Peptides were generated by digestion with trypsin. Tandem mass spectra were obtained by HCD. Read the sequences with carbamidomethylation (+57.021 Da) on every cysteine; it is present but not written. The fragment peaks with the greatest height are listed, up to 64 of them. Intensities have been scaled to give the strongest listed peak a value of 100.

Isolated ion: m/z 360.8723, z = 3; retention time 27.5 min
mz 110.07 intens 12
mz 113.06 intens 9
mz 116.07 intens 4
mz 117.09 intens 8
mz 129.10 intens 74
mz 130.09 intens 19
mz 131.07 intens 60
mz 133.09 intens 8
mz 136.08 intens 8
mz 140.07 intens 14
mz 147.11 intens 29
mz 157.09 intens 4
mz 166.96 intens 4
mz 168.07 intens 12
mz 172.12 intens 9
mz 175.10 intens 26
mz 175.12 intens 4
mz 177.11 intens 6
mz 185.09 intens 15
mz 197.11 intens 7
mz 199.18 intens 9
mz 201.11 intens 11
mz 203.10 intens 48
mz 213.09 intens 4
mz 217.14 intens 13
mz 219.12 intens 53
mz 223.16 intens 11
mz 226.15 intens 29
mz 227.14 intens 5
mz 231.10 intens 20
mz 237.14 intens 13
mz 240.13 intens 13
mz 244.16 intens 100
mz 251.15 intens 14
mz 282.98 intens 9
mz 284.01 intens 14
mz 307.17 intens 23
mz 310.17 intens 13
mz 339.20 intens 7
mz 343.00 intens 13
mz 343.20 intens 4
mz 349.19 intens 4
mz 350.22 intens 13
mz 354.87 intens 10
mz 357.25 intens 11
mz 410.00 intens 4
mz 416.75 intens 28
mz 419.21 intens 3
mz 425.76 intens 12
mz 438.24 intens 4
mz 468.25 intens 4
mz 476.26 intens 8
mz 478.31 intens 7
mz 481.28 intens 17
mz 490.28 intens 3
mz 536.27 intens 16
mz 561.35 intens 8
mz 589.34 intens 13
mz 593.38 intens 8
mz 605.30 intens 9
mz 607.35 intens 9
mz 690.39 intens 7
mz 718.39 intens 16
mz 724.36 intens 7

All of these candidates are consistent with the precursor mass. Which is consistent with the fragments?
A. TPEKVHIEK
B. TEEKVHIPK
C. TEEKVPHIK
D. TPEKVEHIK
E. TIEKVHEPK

TEEKVHIPK, choice B.

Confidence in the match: 99%
Explained peaks:
m/z 147.11: y1 +K
m/z 244.16: y2 +P
m/z 357.25: y3 +I
m/z 593.38: y5 +VH
m/z 425.76: y7²⁺ +EK
m/z 490.28: y8²⁺ +E
m/z 231.10: b2 +TE
m/z 724.36: b6
m/z 129.10: y1-H2O
m/z 130.09: y1-NH3
m/z 226.15: y2-H2O
m/z 227.14: y2-NH3
m/z 416.75: y7-H2O²⁺
m/z 481.28: y8-H2O²⁺
m/z 213.09: b2-H2O
m/z 203.10: a2
m/z 354.87: precursor-H2O³⁺
m/z 350.22: int(VHI)
m/z 478.31: int(KVHI)
m/z 110.07: immonium H